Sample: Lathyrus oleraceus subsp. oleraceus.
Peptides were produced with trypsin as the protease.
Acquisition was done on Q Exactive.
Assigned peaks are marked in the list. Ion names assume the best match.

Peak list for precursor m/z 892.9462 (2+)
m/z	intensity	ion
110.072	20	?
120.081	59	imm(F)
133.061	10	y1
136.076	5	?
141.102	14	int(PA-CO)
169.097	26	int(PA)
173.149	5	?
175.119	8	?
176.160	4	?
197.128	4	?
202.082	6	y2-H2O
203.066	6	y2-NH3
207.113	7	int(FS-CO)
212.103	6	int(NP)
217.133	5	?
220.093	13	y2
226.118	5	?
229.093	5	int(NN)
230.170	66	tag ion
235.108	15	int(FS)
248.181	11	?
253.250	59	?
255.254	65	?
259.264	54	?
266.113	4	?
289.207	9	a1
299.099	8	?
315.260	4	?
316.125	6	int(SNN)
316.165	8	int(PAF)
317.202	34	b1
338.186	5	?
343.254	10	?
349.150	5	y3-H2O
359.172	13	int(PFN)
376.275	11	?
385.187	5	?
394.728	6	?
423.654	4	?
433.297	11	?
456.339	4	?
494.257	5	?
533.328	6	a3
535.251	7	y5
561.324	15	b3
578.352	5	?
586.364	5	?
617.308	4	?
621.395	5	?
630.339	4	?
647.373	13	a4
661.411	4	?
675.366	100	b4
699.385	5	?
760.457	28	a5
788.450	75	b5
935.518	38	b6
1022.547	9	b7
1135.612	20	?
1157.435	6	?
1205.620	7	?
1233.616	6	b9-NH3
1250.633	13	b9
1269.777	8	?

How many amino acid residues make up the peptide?
It has 14 residues.

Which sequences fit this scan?
(tmt)-SPFNIFSNNPAFSN
Reliability: 99%

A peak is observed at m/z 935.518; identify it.
At m/z 935.518: b6, corresponding to the first 6 residues (SPFNIF), charge 1+.